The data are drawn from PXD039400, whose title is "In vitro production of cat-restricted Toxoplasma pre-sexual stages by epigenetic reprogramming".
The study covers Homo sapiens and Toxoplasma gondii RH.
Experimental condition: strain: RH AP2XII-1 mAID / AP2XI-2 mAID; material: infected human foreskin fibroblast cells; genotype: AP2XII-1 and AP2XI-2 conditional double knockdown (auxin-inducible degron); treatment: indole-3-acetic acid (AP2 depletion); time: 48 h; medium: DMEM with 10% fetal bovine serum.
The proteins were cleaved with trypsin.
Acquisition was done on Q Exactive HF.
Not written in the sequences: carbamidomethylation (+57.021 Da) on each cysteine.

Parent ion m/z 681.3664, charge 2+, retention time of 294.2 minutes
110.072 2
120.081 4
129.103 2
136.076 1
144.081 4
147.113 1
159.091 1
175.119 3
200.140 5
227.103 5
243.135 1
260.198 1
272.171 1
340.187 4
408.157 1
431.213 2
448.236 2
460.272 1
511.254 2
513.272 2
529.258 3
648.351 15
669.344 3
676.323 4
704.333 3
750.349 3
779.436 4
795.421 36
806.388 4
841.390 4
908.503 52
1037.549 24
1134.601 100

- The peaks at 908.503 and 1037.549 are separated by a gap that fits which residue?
  gap=129.046; residue=glutamate (E); residue mass=129.043

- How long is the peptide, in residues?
  The peptide is 11 residues long.

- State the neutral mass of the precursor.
  (m/z − 1.00728) × 2 = 1360.718 Da.

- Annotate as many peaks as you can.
  y1 +R (175.119), y3 +LC (448.236), y5 +SL (648.351), y6 +F (795.421), y7 +L (908.503), y8 +E (1037.549), y9 +P (1134.601), y3-NH3 (431.213), a2 (200.140), internal PE (227.103), internal EL (243.135), internal LPE (340.187), imm. F (120.081)

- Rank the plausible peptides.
  NLPELFSLLCR [99%]

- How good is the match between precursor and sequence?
  The calculated m/z equals 681.3659; accordingly, the error equals +0.7 ppm.

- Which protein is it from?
  Beta-tubulin cofactor D, putative (BN1205_054350, V4YNV3, Toxoplasma gondii), residues 1196 to 1206.

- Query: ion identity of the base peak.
  m/z 1134.601 is assigned as y9, that is, the last 9 residues (PELFSLLCR), charge 1+.